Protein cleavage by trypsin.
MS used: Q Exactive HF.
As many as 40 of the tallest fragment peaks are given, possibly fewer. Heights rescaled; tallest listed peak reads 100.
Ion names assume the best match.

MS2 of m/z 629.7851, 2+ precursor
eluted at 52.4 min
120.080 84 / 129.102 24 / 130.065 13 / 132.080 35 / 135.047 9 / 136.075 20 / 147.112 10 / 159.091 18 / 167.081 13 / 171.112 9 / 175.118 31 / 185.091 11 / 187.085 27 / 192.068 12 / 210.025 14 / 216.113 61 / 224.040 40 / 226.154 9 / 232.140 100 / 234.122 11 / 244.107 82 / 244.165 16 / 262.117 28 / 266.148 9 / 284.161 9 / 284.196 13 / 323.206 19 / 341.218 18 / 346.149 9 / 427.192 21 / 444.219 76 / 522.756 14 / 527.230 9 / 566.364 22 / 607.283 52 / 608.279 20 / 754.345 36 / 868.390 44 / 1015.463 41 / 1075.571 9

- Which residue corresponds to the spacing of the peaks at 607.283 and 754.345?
  Gap of 147.062 observed, consistent with residue mass 147.068 for phenylalanine (F).

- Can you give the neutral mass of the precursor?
  1257.556 Da, found by subtracting 1.00728 from the m/z and multiplying the difference by 2.

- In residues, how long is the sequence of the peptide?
  10 residues in total.

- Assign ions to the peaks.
  175.12,y1+ +R
232.14,y2+ +G
444.22,y4+ +PD
607.28,y5+ +Y
754.35,y6+ +F
868.39,y7+ +N
1015.46,y8+ +F
244.11,b2+ +GW
427.19,y4-NH3+
216.11,a2+
234.12,internal-FN-CO
262.12,internal-FN
120.08,Imm-F
136.08,Imm-Y
159.09,Imm-W

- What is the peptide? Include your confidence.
  GWFNFYPDGR [almost certain, 99%]